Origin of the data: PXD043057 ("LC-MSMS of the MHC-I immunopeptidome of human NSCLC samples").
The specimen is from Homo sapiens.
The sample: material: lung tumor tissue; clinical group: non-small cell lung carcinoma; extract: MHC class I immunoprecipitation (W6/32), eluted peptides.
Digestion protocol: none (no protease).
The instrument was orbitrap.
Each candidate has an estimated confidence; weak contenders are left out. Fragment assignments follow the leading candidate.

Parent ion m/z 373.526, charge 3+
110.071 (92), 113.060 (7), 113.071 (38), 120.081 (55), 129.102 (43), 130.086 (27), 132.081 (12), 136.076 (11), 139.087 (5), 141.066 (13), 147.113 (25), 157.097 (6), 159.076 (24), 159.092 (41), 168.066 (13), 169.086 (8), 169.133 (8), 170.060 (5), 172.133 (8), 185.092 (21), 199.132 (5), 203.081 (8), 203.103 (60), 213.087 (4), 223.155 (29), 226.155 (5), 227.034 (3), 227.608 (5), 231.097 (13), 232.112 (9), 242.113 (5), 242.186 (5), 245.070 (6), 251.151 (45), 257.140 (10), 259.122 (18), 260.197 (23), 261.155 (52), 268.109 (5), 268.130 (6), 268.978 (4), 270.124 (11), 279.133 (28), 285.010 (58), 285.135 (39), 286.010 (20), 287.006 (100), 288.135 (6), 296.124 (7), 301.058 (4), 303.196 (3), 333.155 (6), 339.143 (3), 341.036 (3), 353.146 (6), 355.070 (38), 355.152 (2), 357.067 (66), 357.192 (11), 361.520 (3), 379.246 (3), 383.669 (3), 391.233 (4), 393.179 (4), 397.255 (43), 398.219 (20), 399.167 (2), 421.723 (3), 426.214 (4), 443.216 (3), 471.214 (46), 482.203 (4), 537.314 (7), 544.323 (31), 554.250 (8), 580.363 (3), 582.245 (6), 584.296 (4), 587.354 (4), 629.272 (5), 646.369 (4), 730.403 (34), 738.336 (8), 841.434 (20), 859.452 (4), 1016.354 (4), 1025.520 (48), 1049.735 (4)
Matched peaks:
110.071: immonium H
120.081: immonium F
129.102: y1-H2O
130.086: y1-NH3
141.066: b2-H2O
147.113: y1
159.076: b2
159.092: immonium W
199.132: y3²⁺
242.113: b3-H2O
242.186: y2-H2O
260.197: y2
357.192: y5-NH3²⁺
379.246: y3-H2O
397.255: y3
398.219: internal FHL
471.214: internal WFH
544.323: y4
584.296: internal WFHL
730.403: y5
841.434: y6-H2O
859.452: y6
Candidate sequences:
#1 GTTEWFHLK - 99%
Bond coverage: 7 of 8
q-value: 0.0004
Source protein: Protein unc-13 homolog D (UNC13D, Q70J99)
Stretches of unproven order: G1-T2